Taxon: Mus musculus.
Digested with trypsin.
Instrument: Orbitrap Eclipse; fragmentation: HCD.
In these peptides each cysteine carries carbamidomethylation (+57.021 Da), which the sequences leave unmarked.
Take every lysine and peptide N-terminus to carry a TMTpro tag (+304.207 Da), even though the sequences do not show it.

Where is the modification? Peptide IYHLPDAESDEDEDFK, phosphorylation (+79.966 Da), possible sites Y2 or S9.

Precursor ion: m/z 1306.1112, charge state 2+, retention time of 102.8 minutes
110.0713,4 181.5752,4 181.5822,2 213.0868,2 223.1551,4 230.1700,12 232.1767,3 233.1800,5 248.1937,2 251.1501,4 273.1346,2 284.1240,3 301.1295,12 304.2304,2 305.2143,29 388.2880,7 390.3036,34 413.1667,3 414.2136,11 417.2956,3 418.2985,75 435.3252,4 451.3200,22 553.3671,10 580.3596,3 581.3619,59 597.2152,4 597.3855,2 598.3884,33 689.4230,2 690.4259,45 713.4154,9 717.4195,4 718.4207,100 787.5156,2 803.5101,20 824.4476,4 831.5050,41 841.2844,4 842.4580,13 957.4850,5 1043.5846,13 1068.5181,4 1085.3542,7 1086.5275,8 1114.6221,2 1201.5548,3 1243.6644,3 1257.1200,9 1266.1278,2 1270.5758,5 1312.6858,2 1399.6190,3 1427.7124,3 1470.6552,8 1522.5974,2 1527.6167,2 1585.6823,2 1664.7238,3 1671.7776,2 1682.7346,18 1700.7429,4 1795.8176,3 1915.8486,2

The position is S9, as in IYHLPDAES[Phospho]DEDEDFK. S9, not Y2, is consistent with b3+ at 718.4207, b4+ at 831.5050 and b6+ at 1043.5846.

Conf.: 99%
Identified fragments: 110.07 is imm. H, 213.09 is int(PD), 223.16 is int(HL-CO), 251.15 is int(HL), 273.13 is int(YH-CO), 284.12 is int(PDA), 301.13 is int(YH), 305.21 is cleaved tag, 390.30 is a1+, 413.17 is int(PDAE), 414.21 is int(YHL), 418.30 is b1+, 451.32 is y1+, 553.37 is a2+, 581.36 is b2+, 598.39 is y2+, 690.43 is a3+, 713.42 is y3+, 718.42 is b3+, 803.51 is a4+, 824.45 is y4-H2O+, 831.51 is b4+, 842.46 is y4+, 957.49 is y5+, 1043.58 is b6+, 1068.52 is y6-H2O+, 1086.53 is y6+, 1114.62 is b7+, 1201.55 is y7+, 1243.66 is b8+, 1257.12 is precursor-H3PO4++, 1270.58 is y8-H3PO4+, 1312.69 is b9-H3PO4+, 1399.62 is y9-H3PO4+, 1427.71 is b10-H3PO4+, 1470.66 is y10-H3PO4+, 1585.68 is y11-H3PO4+, 1671.78 is b12-H3PO4+, 1682.73 is y12-H3PO4+, 1795.82 is y13-H3PO4+, 1915.85 is b14-H3PO4+